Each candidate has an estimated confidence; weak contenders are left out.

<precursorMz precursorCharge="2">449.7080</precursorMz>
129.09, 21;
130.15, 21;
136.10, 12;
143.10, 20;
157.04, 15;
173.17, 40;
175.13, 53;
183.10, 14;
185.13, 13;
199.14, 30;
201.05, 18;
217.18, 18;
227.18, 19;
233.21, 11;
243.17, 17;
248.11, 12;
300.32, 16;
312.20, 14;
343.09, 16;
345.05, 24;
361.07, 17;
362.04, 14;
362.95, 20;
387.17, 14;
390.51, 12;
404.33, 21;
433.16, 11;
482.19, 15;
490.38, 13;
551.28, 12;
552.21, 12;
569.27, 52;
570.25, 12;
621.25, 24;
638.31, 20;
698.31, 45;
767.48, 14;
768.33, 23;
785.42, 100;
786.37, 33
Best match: LSESC(cam)RF, 99%
Theoretical neutral mass: 897.4015 Da | Error: -0.0 ppm | Intensity explained: 43% | Bond coverage: 4 of 6 | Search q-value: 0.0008 | Source protein: TatD-related deoxyribonuclease (tatD, I7G7N5) | Protein's organism: Mycolicibacterium smegmatis | Stretches of unproven order: C5-F7
Annotated peaks:
482.19  y3
569.27  y4
698.31  y5
785.42  y6
201.05  b2
551.28  y4-H2O
768.33  y6-NH3
183.10  b2-H2O
312.20  b3-H2O
173.17  a2
570.25  y4+i
786.37  y6+i

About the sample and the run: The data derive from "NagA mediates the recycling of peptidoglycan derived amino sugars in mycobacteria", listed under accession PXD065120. The sample originates from Mycolicibacterium smegmatis. Cells grown in 7H9 to OD600 0.8, lysed by lysozyme, bead-beating and sonication; proteins run briefly on SDS-PAGE, in-gel trypsin digestion; nanoLC on Orbitrap Fusion, HCD, label-free. The sample: material: whole cells; medium: Middlebrook 7H9; time: mid-exponential phase (OD600 0.8); genotype: wild type. Digestion enzyme: trypsin. Mass spectrometer used: Orbitrap Fusion. Low-resolution MS/MS; allow 0.5 m/z on fragment masses.